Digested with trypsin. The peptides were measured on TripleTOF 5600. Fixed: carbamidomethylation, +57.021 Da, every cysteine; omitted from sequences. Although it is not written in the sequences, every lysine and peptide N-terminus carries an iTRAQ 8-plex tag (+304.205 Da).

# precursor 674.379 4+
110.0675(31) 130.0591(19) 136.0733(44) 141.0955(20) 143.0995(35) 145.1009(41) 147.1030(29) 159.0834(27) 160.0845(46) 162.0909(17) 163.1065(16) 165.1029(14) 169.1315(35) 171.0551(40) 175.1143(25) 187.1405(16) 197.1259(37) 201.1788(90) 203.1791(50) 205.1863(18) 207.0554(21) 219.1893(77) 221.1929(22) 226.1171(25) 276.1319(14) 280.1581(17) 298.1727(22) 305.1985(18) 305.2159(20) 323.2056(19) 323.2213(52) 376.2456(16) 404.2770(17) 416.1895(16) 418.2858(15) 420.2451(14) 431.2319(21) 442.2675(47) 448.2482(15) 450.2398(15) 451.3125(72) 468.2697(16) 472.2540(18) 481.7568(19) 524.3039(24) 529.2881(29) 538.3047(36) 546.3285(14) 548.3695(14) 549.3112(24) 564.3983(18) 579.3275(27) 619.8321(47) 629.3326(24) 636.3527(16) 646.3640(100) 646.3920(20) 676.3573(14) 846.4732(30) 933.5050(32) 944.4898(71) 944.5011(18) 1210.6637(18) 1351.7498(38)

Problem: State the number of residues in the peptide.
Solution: Number of residues: 21.

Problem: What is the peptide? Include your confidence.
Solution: HHGPQTLYLPVTLSSIPVFQR (confidence 0.99)

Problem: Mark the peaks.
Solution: 450.24: y3 | 549.31: y4 | 646.36: y5 | 846.47: y7 | 933.51: y8 | 442.27: b1 | 579.33: b2 | 636.35: b3 | 431.23: b5^2 | 481.76: b6^2 | 538.30: b7^2 | 619.83: b8^2 | 1351.75: b9 | 629.33: y5-17 | 944.50: b6-18 | 529.29: b7-18^2 | 298.17: PVT internal | 472.25: PVFQ internal | 136.07: immonium Y